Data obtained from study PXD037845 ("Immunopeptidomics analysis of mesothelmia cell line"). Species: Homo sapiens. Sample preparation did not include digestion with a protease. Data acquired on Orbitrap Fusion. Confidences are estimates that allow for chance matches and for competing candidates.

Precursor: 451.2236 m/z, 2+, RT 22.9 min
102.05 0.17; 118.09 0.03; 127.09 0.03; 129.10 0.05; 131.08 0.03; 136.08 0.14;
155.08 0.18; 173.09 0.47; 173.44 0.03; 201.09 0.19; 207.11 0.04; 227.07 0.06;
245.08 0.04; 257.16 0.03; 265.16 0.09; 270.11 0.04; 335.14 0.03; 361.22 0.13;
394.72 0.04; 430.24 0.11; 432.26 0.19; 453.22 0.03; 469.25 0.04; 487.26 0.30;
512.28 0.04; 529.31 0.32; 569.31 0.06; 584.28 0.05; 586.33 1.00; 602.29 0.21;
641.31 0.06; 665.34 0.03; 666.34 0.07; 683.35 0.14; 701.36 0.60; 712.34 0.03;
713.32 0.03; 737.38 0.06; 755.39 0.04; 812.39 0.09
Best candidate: AEDGPASRV
Est. probability: 99%
Close rivals: nothing close
Modifications: none
Elemental formula: C36H60N12O15
Mass error: +2.8 ppm
Share of listed intensity explained: 73%
Bond coverage: 6 of 8
Observed mass: 900.433 Da
Order not shown by the fragments: A1-E2, S7-R8
Peak annotations:
118.09	y(1)
361.22	y(3)
432.26	y(4)
529.31	y(5)
265.16	y(5)^2
586.33	y(6)
701.36	y(7)
201.09	b(2)
257.16	y(2)-17
512.28	y(5)-17
569.31	y(6)-17
683.35	y(7)-18
812.39	y(8)-18
173.09	a(2)
127.09	int(GP-28)
155.08	int(GP)
227.07	int(ED-18)
245.08	int(ED)
270.11	int(DGP)
102.05	imm E